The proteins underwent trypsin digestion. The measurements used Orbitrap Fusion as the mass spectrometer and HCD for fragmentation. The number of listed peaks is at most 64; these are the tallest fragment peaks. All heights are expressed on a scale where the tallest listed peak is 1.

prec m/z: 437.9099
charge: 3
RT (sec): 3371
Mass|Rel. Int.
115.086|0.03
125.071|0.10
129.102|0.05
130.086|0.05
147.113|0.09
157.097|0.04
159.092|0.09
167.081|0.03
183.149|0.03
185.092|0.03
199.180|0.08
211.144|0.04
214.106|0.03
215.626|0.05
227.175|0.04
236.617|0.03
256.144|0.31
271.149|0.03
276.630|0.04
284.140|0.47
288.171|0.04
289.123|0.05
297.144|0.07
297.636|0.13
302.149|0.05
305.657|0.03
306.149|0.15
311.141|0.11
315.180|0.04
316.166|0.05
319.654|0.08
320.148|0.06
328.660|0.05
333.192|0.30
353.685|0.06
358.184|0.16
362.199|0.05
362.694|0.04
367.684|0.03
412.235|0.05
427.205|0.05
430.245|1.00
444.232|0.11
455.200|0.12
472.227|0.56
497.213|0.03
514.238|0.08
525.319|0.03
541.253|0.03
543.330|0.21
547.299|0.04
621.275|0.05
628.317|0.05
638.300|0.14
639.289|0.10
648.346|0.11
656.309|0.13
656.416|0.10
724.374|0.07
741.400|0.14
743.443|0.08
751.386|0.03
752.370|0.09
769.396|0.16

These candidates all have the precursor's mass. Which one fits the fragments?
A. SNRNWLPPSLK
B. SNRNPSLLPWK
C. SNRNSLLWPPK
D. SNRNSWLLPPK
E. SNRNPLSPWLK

B. Matched b and y ions by option: 4 for A, 13 for B, 4 for C, 4 for D and 7 for E.

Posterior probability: 99%
Peak labels: y1-18 = 129.102; y1-17 = 130.086; y1 = 147.113; internal PS-28 = 157.097; W immonium = 159.092; internal PS-18 = 167.081; internal LP-28 = 183.149; internal PS = 185.092; internal LL-28 = 199.180; internal LP = 211.144; y3^2 = 215.626; internal LL = 227.175; b4^2 = 236.617; internal PW-28 = 256.144; b5-17^2 = 276.630; internal PW = 284.140; y2-18 = 315.180; y2-17 = 316.166; b6-18^2 = 319.654; b6-17^2 = 320.148; b6^2 = 328.660; y2 = 333.192; b3 = 358.184; y7-17^2 = 412.235; y3 = 430.245; a4 = 444.232; b4-17 = 455.200; b4 = 472.227; y4-18 = 525.319; y4 = 543.330; a6 = 628.317; b6-18 = 638.300; b6-17 = 639.289; b6 = 656.309; y5 = 656.416; a7 = 741.400; y6 = 743.443; b7-18 = 751.386; b7-17 = 752.370; b7 = 769.396